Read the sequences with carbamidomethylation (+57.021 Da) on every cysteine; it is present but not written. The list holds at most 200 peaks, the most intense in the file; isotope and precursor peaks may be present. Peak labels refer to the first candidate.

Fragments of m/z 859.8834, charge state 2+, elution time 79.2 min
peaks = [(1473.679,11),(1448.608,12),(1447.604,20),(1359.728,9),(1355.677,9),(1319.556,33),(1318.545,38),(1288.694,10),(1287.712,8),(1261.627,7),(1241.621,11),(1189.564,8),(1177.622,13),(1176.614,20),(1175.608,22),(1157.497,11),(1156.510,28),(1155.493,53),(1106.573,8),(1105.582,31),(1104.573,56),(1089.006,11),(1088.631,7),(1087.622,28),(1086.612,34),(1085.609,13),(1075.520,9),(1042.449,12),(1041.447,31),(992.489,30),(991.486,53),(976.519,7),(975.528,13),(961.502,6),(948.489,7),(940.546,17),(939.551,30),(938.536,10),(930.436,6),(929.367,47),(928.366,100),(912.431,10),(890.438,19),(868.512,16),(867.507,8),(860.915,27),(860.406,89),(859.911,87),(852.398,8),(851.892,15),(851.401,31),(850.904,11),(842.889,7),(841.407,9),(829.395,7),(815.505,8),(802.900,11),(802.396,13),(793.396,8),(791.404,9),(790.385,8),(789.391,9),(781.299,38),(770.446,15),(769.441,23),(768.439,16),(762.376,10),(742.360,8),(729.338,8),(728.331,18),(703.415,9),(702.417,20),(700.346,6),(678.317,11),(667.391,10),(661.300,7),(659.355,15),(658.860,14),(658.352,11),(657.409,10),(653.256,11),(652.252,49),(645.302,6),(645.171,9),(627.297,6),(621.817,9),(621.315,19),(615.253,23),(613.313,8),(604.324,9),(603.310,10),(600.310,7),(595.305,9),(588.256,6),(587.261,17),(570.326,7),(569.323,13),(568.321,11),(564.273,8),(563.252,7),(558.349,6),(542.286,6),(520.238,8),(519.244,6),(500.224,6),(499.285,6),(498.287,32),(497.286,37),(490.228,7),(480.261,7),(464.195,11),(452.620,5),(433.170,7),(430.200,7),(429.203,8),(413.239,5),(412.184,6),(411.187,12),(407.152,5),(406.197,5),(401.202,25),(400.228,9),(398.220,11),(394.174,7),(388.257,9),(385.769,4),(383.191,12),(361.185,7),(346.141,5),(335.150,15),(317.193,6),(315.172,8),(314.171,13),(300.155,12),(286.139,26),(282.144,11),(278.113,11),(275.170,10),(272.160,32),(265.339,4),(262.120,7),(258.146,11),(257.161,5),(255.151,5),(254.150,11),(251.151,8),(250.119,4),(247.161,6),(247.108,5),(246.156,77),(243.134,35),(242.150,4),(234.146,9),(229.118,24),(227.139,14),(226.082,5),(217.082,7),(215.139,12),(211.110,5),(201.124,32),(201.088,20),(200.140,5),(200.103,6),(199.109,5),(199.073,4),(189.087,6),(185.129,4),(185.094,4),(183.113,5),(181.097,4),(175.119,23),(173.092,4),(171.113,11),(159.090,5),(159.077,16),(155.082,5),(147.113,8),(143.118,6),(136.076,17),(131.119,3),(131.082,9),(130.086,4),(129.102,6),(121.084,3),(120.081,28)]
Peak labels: 928.366: y7, 1155.493: y9, 652.252: y5, 929.367: y7 iso1, 781.299: y6, 1318.545: y10, 1319.556: y10 iso1, 272.160: b3, 1041.447: y8, 120.081: imm F, 401.202: b4, 175.119: y1, 1447.604: y11, 136.076: imm Y, 159.077: b2, 335.150: y2, 314.171: internal ALE, 1042.449: y8 iso1, 383.191: b4-H2O, 1448.608: y11 iso1, 254.150: b3-H2O, 653.256: y5 iso1, 678.317: b6, 464.195: y3, 131.082: a2, 791.404: b7, 520.238: internal LEYN, 564.273: b5, 406.197: internal LEY, 255.151: b3-H2O iso1, 121.084: imm F iso1
Putative peptide: SALEYNIFEGMECR
Posterior probability: 0.99
Other contenders: none
Mods: only the fixed ones | Chemical formula: C73H111N19O25S2 | Calculated mass: 1717.7440 Da | Mass error: +4.8 ppm | Matched intensity: 26% | Backbone bonds with an ion: 11 of 13 | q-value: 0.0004 | Protein match: Dihydropyrimidinase-related protein 2 (Dpysl2, O08553) | Location: 427-440 | Cleavage: one end was not made by the enzyme

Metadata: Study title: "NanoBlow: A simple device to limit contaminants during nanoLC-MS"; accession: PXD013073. Sample source (organism): Mus musculus. Sample conditions: material: brain tryptic digest; dose: 100 ng peptide injected. Digest: trypsin. Mass spectrometer Q Exactive, fragmentation HCD.